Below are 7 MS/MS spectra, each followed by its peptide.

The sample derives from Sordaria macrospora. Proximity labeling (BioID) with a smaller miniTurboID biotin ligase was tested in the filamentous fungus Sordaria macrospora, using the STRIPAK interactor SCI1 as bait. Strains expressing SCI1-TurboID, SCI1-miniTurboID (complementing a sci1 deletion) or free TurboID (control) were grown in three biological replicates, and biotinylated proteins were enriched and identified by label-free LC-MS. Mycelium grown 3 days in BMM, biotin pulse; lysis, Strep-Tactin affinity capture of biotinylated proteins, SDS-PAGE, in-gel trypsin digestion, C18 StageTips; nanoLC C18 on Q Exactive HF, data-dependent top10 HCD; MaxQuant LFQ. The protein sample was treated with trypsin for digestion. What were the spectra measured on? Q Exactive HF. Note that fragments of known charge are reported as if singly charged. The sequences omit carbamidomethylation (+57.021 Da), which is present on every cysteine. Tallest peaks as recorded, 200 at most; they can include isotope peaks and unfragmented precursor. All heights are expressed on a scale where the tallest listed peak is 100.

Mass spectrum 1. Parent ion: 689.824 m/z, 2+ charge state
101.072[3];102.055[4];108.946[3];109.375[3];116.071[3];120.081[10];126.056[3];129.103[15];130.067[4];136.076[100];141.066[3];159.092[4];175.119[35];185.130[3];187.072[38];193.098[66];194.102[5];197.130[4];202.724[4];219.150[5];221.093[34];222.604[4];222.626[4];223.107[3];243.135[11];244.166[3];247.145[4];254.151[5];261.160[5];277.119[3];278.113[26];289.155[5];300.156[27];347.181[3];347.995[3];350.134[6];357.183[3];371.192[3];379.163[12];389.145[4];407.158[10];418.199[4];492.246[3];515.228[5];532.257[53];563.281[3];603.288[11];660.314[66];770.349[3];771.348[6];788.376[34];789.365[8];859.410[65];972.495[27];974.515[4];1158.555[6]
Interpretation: GYGELAQGAPMER
P(correct): 0.99
Protein's organism: Sordaria macrospora
Order not fixed by the main ion series: G1-Y2, P10-E12
Fragment annotation: 101.072 = Imm-Q, 102.055 = Imm-E, 136.076 = Imm-Y, 175.119 = y(1), 185.130 = int. LA, 187.072 = int. GE, 193.098 = a(2), 194.102 = a(2) isotope, 221.093 = b(2), 243.135 = int. EL, 278.113 = b(3), 300.156 = int. GEL, 350.134 = int. YGE, 371.192 = int. GELA, 379.163 = a(4), 389.145 = b(4)-18, 407.158 = b(4), 515.228 = y(4)-17, 532.257 = y(4), 603.288 = y(5), 660.314 = y(6), 771.348 = y(7)-17, 788.376 = y(7), 859.410 = y(8), 972.495 = y(9), 1158.555 = y(11)

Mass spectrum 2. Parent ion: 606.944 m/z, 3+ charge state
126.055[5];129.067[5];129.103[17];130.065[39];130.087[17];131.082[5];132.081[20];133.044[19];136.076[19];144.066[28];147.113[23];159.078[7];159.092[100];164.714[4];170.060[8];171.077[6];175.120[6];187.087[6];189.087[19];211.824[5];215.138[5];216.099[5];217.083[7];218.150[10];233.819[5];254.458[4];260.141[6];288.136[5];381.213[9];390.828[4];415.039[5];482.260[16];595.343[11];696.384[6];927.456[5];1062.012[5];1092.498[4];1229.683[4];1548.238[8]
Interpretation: DTCSAATWETTLTYAK
P(correct): 0.90
Protein's organism: Sordaria macrospora
Order not fixed by the main ion series: D1-T2, C3-T10
Fragment annotation: 129.103 = y(1)-18, 130.087 = y(1)-17, 131.082 = int. SA-28, 133.044 = Imm-C(cam), 136.076 = Imm-Y, 147.113 = y(1), 159.078 = int. SA, 159.092 = Imm-W, 189.087 = a(2), 215.138 = int. TL, 217.083 = b(2), 218.150 = y(2), 260.141 = int. TW-28, 288.136 = int. TW, 381.213 = y(3), 482.260 = y(4), 595.343 = y(5), 696.384 = y(6)

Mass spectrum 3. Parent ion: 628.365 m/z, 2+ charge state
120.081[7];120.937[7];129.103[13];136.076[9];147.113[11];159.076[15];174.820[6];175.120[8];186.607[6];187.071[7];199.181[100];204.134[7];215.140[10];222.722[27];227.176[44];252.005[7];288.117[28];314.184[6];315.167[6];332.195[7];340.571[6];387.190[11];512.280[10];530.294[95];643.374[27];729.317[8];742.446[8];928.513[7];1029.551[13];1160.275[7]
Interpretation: LLTGEVIPTQGK
P(correct): 0.99
Protein's organism: Sordaria macrospora
Order not fixed by the main ion series: G4-E5, P8-T9
Fragment annotation: 129.103 = y(1)-18, 147.113 = y(1), 159.076 = int. TG, 187.071 = int. GE, 199.181 = a(2), 204.134 = y(2), 215.140 = int. LT, 227.176 = b(2), 288.117 = int. TGE, 314.184 = y(3)-18, 315.167 = y(3)-17, 332.195 = y(3), 387.190 = int. TGEV, 512.280 = y(5)-18, 530.294 = y(5), 643.374 = y(6), 742.446 = y(7), 928.513 = y(9), 1029.551 = y(10)

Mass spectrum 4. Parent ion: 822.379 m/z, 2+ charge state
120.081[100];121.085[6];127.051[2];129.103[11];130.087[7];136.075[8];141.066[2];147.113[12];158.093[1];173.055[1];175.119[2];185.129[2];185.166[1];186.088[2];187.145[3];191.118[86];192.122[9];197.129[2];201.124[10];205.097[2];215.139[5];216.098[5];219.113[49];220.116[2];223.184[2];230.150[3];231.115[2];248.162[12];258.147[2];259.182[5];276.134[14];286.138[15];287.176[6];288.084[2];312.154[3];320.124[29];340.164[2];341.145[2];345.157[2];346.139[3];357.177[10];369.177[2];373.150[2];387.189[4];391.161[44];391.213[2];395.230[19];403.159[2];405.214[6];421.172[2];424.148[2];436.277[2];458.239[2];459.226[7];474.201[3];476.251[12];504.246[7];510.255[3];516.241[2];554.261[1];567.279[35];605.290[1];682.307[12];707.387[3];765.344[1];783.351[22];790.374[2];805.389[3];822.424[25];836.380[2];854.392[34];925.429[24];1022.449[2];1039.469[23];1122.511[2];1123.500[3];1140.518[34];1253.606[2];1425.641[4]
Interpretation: AFGDITNAATDGDFTK
P(correct): 0.99
Protein's organism: Sordaria macrospora
Order not fixed by the main ion series: A1-F2
Fragment annotation: 120.081 = Imm-F, 121.085 = Imm-F isotope, 129.103 = y(1)-18, 130.087 = y(1)-17, 147.113 = y(1), 158.093 = int. NA-28, 173.055 = int. GD, 186.088 = int. NA, 187.145 = int. IT-28, 191.118 = a(2), 192.122 = a(2) isotope, 197.129 = int. IT-18, 205.097 = int. FG, 215.139 = int. IT, 216.098 = int. TN, 219.113 = b(2), 220.116 = b(2) isotope, 230.150 = y(2)-18, 248.162 = y(2), 276.134 = b(3), 286.138 = int. GDI, 288.084 = int. DGD, 320.124 = int. FGD, 373.150 = b(4)-18, 387.189 = int. GDIT, 391.161 = b(4), 395.230 = y(3), 421.172 = int. GDFT, 476.251 = a(5), 504.246 = b(5), 510.255 = y(4), 567.279 = y(5), 605.290 = b(6), 682.307 = y(6), 765.344 = y(7)-18, 783.351 = y(7), 790.374 = b(8), 836.380 = y(8)-18, 854.392 = y(8), 925.429 = y(9), 1022.449 = y(10)-17, 1039.469 = y(10), 1122.511 = y(11)-18, 1123.500 = y(11)-17, 1140.518 = y(11), 1253.606 = y(12), 1425.641 = y(14)

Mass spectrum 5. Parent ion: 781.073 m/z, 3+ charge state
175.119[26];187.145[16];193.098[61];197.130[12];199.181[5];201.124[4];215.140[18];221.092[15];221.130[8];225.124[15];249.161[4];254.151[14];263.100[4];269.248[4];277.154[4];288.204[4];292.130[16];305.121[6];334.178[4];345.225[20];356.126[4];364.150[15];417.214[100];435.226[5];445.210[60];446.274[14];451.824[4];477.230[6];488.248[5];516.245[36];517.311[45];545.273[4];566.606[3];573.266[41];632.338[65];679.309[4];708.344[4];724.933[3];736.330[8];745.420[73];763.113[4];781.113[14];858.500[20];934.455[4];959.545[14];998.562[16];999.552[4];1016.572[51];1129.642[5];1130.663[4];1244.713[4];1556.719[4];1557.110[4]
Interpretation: [Gln->pyro-Glu]-QLGYAGYLTFDLGTLLDATGIR
P(correct): 0.99
Protein's organism: Sordaria macrospora
Order not fixed by the main ion series: Q1-L2, G3-Y4, L8-D11
Fragment annotation: 175.119 = y(1), 187.145 = int. LT-28, 193.098 = int. GY-28, 197.130 = a(2), 215.140 = int. LT, 221.092 = int. GY, 225.124 = b(2), 249.161 = int. YL-28, 254.151 = a(3), 277.154 = int. YL, 288.204 = y(2), 292.130 = int. GYA, 334.178 = int. LGY, 345.225 = y(3), 364.150 = int. TFD, 417.214 = a(4), 435.226 = int. GYLT, 445.210 = b(4), 446.274 = y(4), 488.248 = a(5), 516.245 = b(5), 517.311 = y(5), 545.273 = a(6), 573.266 = b(6), 632.338 = y(6), 736.330 = b(7), 745.420 = y(7), 858.500 = y(8), 959.545 = y(9), 998.562 = y(10)-18, 999.552 = y(10)-17, 1016.572 = y(10), 1129.642 = y(11)

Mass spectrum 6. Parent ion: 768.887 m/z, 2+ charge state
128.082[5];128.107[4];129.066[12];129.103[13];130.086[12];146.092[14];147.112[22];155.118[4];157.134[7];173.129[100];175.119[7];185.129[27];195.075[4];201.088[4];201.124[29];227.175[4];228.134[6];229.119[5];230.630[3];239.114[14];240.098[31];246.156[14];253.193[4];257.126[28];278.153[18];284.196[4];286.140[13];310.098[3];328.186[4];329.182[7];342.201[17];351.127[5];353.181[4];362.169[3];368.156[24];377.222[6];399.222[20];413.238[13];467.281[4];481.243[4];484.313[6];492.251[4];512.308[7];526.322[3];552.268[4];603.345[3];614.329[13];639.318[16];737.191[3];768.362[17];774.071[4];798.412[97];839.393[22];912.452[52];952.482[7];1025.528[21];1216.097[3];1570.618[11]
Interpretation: TVQQQLAEFDVMK
P(correct): 0.99
Protein's organism: Sordaria macrospora
Order not fixed by the main ion series: T1-V2, A7-E8
Fragment annotation: 129.103 = y(1)-18, 130.086 = y(1)-17, 147.112 = y(1), 173.129 = a(2), 201.124 = b(2), 278.153 = y(2), 329.182 = b(3), 362.169 = int. FDV, 377.222 = y(3), 492.251 = y(4), 639.318 = y(5), 839.393 = y(7), 952.482 = y(8)

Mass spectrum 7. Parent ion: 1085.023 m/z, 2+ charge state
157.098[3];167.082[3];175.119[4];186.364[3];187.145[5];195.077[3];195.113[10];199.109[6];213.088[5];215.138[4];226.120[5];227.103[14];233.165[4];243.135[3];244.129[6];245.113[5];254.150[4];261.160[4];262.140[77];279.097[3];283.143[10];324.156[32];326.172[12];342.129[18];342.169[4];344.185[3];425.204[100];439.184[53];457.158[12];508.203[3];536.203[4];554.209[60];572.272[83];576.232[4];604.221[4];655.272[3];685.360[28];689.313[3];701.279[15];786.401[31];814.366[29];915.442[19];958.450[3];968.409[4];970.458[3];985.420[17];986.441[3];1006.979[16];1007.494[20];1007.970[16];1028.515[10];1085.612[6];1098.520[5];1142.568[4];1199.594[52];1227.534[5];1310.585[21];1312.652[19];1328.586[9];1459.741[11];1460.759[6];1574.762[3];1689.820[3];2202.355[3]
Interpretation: GVPPEDDFLGNLETLFYDK
P(correct): 0.99
Protein's organism: Sordaria macrospora
Order not fixed by the main ion series: G1-V2, P4-E5, D18-K19
Fragment annotation: 157.098 = b(2), 187.145 = int. TL-28, 195.113 = int. PP, 199.109 = int. PE-28, 215.138 = int. TL, 227.103 = int. PE, 233.165 = int. FL-28, 243.135 = int. LE, 244.129 = y(2)-18, 245.113 = y(2)-17, 254.150 = b(3), 261.160 = int. FL, 262.140 = y(2), 279.097 = int. YD, 324.156 = int. PPE, 342.129 = int. PED, 425.204 = y(3), 439.184 = int. PPED, 457.158 = int. PEDD, 554.209 = int. PPEDD, 572.272 = y(4), 604.221 = int. PEDDF, 685.360 = y(5), 701.279 = int. PPEDDF, 786.401 = y(6), 915.442 = y(7), 958.450 = y(16)^2, 970.458 = b(9), 1006.979 = y(17)^2, 1028.515 = y(8), 1142.568 = y(9), 1199.594 = y(10), 1312.652 = y(11), 1459.741 = y(12), 1574.762 = y(13), 1689.820 = y(14)